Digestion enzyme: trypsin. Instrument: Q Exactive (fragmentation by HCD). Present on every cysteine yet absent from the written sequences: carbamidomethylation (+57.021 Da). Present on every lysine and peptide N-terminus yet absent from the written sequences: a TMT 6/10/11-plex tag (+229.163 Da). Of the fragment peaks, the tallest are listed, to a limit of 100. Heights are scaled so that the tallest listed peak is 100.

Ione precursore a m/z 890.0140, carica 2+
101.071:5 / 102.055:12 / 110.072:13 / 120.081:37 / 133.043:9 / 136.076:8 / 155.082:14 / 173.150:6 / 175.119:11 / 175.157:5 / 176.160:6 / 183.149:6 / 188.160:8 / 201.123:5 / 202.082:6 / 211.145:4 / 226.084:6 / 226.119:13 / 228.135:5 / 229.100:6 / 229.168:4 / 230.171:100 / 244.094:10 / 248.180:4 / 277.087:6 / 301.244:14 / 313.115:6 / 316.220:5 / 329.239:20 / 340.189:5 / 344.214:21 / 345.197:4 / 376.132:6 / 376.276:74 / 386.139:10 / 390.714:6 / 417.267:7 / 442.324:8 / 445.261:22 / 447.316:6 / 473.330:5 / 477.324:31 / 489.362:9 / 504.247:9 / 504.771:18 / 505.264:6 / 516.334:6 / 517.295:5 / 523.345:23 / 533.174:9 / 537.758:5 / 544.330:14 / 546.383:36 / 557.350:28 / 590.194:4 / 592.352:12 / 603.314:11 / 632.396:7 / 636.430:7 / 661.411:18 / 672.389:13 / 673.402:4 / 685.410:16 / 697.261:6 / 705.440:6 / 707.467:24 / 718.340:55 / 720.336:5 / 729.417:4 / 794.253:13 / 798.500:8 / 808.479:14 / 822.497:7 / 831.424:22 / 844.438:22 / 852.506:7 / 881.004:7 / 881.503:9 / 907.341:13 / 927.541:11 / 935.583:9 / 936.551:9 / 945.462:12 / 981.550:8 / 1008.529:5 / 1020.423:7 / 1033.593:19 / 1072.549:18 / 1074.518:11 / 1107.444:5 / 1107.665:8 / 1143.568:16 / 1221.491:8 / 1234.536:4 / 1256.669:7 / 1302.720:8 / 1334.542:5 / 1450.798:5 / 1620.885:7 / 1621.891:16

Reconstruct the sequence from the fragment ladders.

Converting the precursor at m/z 890.0140 (2+) to neutral mass gives 1778.013 Da.

y series, reading in from the C-terminus, initial value water plus a proton (19.018):
y1 376.276: +357.258 = K(+229.16)
y2 477.324: +101.048 = T
y3 592.352: +115.028 = D
y4 705.440: +113.088 = L/I
y5 852.506: +147.066 = F
y6 981.550: +129.044 = E
y 1450.798: +469.248 = a stretch of undetermined residues
Between the last y ion and the whole peptide (MH+): 328.22 = V with the terminal +229.16

Start at 1.007 (a proton) and follow the b series from the N-terminus:
b1 329.239: +328.232 = V with the terminal +229.16
b2 442.324: +113.085 = L/I
b3 557.350: +115.026 = D
b4 685.410: +128.060 = Q
b5 798.500: +113.090 = L/I
b6 927.541: +129.041 = E
b 1302.720: +375.179 = a stretch of undetermined residues
MH+ - H2O - last b ion: 458.29 = maybe K(+229.16) + T; order not shown

So the match is VLDQIEFLDTK, and its mass works out to 1778.023 Da. The ladders do not distinguish L from I.

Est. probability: 0.90
Fragment annotation: imm. Q 101.071, imm. E 102.055, imm. F 120.081, intact tag 230.171, a1 301.244, b1 329.239, y1 376.276, b2 442.324, y2 477.324, b3 557.350, y3 592.352, b4 685.410, y4 705.440, b5 798.500, y5 852.506, precursor-NH3^2 881.503, b6 927.541, y6 981.550, b9 1302.720, y10 1450.798